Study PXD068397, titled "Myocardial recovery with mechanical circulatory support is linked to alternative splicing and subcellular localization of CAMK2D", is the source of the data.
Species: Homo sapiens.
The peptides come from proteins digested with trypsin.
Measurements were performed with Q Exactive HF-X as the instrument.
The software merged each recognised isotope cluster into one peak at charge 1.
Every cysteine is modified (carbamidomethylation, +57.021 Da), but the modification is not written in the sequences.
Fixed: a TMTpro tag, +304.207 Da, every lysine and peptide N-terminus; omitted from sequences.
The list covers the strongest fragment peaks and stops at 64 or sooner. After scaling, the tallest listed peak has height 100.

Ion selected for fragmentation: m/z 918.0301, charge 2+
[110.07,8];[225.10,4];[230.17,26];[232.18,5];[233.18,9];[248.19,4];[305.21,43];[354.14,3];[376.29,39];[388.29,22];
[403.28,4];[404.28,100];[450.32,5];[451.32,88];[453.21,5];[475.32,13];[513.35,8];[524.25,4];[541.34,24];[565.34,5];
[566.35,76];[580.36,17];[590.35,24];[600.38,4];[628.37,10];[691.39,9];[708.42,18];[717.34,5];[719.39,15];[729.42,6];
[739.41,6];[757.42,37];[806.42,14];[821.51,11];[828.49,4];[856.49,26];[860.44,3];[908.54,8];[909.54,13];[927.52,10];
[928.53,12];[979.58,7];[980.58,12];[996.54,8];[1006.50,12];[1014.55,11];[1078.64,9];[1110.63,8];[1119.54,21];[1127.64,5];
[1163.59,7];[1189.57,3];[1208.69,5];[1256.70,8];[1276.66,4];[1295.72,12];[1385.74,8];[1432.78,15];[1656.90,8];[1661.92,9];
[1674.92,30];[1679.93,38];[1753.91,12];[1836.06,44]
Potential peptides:
1) VHSEVASLQEK (confident)
Mods: only the fixed ones
Chemical formula: C68[13C]14H137N17[15N]4O25
Calculated mass: 1834.0446 Da
Matched intensity: 51%
Protein match: Acyl-coenzyme A thioesterase 9, mitochondrial (ACOT9, Q9Y305)
Position in protein: 373-383
Observed mass: 1834.046 Da
Peak assignments:
[110.07,8] <immonium H>;[225.10,4] <int. HS>;[230.17,26] <?>;[232.18,5] <?>;[233.18,9] <?>;[248.19,4] <?>;[305.21,43] <cleaved tag>;[354.14,3] <int. HSE>;[376.29,39] <a1>;[388.29,22] <?>;
[403.28,4] <?>;[404.28,100] <b1>;[450.32,5] <?>;[451.32,88] <y1>;[453.21,5] <int. HSEV>;[475.32,13] <?>;[513.35,8] <a2>;[524.25,4] <?>;[541.34,24] <b2>;[565.34,5] <?>;
[566.35,76] <?>;[580.36,17] <y2>;[590.35,24] <?>;[600.38,4] <a3>;[628.37,10] <b3>;[691.39,9] <y3-NH3>;[708.42,18] <y3>;[717.34,5] <?>;[719.39,15] <?>;[729.42,6] <a4>;
[739.41,6] <b4-H2O>;[757.42,37] <b4>;[806.42,14] <?>;[821.51,11] <y4>;[828.49,4] <a5>;[856.49,26] <b5>;[860.44,3] <?>;[908.54,8] <y5>;[909.54,13] <?>;[927.52,10] <b6>;
[928.53,12] <?>;[979.58,7] <y6>;[980.58,12] <?>;[996.54,8] <b7-H2O>;[1006.50,12] <?>;[1014.55,11] <b7>;[1078.64,9] <y7>;[1110.63,8] <?>;[1119.54,21] <?>;[1127.64,5] <b8>;
[1163.59,7] <?>;[1189.57,3] <?>;[1208.69,5] <?>;[1256.70,8] <?>;[1276.66,4] <?>;[1295.72,12] <?>;[1385.74,8] <?>;[1432.78,15] <?>;[1656.90,8] <?>;[1661.92,9] <?>;
[1674.92,30] <?>;[1679.93,38] <?>;[1753.91,12] <?>;[1836.06,44] <?>